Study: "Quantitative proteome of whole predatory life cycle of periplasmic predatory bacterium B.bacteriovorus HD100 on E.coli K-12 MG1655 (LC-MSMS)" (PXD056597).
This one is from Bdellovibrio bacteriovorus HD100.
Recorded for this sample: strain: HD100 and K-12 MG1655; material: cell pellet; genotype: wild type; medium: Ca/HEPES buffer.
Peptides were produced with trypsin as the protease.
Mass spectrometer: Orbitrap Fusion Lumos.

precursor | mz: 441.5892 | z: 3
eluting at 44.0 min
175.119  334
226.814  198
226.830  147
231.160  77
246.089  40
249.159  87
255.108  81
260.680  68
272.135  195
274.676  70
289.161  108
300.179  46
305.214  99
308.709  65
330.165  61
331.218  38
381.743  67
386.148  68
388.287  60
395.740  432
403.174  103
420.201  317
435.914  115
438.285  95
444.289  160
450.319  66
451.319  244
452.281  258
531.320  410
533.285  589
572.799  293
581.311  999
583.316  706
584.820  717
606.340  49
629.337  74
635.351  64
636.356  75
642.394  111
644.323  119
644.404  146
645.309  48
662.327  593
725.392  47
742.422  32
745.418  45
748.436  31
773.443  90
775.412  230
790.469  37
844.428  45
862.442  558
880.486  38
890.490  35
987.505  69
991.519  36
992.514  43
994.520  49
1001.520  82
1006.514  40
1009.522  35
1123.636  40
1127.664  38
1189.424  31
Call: (+304.21)-RSIEIMNR [0.99]
Mods: a TMTpro tag on the N-terminus | Molecular formula: C49[13C]7H100N16[15N]2O16S | Monoisotopic mass: 1321.7461 Da | Precursor mass error: -0.2 ppm | Cleavages seen: 7 of 7 | Protein's organism: Bdellovibrio bacteriovorus | Observed mass: 1321.746 Da
Peak labels:
175.119 y1
289.161 y2
420.201 y3
533.285 y4
662.327 y5
775.412 y6
862.442 y7
231.160 b1^2
274.676 b2^2
331.218 b3^2
790.469 b4
395.740 b4^2
452.281 b5^2
272.135 y2-NH3
403.174 y3-NH3
644.323 y5-H2O
844.428 y7-H2O
531.320 b2-NH3
644.404 b3-NH3
773.443 b4-NH3
435.914 prec-NH3^3
246.089 int. MN
330.165 int. SIE
305.214 tag ion